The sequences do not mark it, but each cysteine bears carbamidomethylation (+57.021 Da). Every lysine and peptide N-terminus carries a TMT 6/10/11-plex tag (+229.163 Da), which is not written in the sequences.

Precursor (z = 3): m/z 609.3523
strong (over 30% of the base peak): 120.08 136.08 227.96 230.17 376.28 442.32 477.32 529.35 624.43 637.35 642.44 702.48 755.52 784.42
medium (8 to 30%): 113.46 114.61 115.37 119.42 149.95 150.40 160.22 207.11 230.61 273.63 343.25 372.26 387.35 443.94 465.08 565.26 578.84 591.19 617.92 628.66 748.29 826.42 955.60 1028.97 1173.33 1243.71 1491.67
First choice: IVSIIAESFCTK
Estimated probability: 99%
PTMs: only the fixed ones; Formula: C77[13C]8H142N16[15N]2O23S; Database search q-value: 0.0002; Source protein: FI07923p (Karybeta3, Q9VN44); Protein positions: 1040-1051; Species: Drosophila melanogaster; Stretches of unproven order: A6-E7
Annotated peaks: y1 at 376.28 | y2 at 477.32 | y3 at 637.35 | y4 at 784.42 | b1 at 343.25 | b2 at 442.32 | b3 at 529.35 | b4 at 642.44 | b5 at 755.52 | b7 at 955.60 | b4-H2O at 624.43 | imm. F at 120.08 | whole tag at 230.17

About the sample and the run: Source species: Drosophila melanogaster. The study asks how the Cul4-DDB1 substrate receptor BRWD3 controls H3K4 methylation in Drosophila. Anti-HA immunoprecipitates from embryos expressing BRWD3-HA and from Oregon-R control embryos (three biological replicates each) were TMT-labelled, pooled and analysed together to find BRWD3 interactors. Recorded for this sample: material: embryos; time: 18-24 h after egg laying; extract: anti-HA immunoprecipitation; mixed conditions: BRWD3-HA IP and Oregon-R control IP, 3 replicates each. Digestion: trypsin. The peptide ions were fragmented by HCD; the mass spectrometer was Orbitrap Fusion.